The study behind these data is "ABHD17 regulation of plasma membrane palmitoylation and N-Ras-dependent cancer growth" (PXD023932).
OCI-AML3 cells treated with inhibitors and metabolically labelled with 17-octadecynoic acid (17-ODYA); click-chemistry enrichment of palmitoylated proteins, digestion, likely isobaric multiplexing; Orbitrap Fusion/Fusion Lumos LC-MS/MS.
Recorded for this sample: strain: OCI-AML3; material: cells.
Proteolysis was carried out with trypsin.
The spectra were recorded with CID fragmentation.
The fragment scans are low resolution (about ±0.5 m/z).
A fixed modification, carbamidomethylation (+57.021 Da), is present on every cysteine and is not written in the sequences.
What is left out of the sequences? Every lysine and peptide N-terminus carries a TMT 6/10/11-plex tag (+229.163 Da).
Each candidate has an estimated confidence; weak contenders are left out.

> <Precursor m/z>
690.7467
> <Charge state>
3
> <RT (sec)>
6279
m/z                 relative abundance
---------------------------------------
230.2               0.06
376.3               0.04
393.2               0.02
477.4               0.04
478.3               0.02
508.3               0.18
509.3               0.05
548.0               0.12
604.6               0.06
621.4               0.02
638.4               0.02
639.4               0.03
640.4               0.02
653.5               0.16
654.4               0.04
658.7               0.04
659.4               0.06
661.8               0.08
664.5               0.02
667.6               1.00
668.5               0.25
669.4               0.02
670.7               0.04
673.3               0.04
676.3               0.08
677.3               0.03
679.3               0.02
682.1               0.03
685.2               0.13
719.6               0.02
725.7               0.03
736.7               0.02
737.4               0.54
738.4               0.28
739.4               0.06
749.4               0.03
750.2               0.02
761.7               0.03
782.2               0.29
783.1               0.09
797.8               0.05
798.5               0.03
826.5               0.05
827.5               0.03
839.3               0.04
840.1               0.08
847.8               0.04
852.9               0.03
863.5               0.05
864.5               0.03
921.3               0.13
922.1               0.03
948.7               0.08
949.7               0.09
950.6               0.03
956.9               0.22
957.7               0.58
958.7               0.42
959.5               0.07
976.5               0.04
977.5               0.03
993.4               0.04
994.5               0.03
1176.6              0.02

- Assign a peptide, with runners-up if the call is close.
  YDLQNLKPYTK [0.99]

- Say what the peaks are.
  376.3: y1
393.2: b1
477.4: y2
508.3: b2
509.3: b2 iso1
548.0: y5^2+
604.6: y6^2+
621.4: b3
667.6: b7^2+
725.7: y8^2+
737.4: y4
738.4: y4 iso1
749.4: b4
750.2: b4 iso1
782.2: y9^2+
863.5: b5
864.5: b5 iso1
976.5: b6
977.5: b6 iso1